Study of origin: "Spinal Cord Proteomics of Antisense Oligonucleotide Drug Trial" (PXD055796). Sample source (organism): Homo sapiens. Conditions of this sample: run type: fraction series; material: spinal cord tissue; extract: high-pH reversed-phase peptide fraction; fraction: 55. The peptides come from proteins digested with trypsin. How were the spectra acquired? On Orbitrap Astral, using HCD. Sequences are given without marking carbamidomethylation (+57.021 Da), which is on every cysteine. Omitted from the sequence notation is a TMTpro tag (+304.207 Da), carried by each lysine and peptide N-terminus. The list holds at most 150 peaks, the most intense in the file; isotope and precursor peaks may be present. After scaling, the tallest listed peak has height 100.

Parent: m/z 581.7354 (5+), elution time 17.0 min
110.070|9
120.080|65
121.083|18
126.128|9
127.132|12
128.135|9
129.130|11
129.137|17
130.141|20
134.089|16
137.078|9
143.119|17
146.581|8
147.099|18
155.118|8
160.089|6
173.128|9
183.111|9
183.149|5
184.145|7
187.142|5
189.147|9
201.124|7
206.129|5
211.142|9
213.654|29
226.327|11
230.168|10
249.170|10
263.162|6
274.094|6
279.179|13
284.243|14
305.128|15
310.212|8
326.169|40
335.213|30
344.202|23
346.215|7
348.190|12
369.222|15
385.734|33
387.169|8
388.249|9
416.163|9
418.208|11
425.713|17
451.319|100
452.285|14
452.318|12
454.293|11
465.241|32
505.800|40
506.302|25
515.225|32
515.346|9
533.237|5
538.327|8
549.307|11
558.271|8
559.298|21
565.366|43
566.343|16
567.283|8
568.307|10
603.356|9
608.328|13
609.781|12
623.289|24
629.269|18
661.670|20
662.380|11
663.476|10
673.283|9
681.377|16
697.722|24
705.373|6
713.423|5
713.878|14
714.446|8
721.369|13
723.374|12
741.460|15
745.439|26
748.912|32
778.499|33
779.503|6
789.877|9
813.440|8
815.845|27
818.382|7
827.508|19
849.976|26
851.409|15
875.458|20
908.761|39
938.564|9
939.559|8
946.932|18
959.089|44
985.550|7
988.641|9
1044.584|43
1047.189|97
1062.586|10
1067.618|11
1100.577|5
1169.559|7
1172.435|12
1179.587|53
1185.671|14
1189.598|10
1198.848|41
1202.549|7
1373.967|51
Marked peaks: 451.319 y1; 663.476 y3; 778.499 y4; 988.641 y6; 452.285 b1; 565.366 b2; 1067.618 b8; 120.080 imm. F; 126.128 tag reporter; 127.132 tag reporter; 128.135 tag reporter; 129.130 tag reporter; 129.137 tag reporter; 130.141 tag reporter; 121.083 imm. F iso1; 452.318 y1 iso1; 779.503 y4 iso1
Assignment: FLFGGLAGM(+15.99)GATVFVQPLDLVK
Estimated confidence: very likely, 90%
Mods: oxidation on M9
Monoisotopic mass: 2903.6480 Da
Precursor mass error: -2.5 ppm
From protein: Mitochondrial 2-oxoglutarate/malate carrier protein (SLC25A11, Q02978)
Residues: 25-46
Observed mass: 2903.641 Da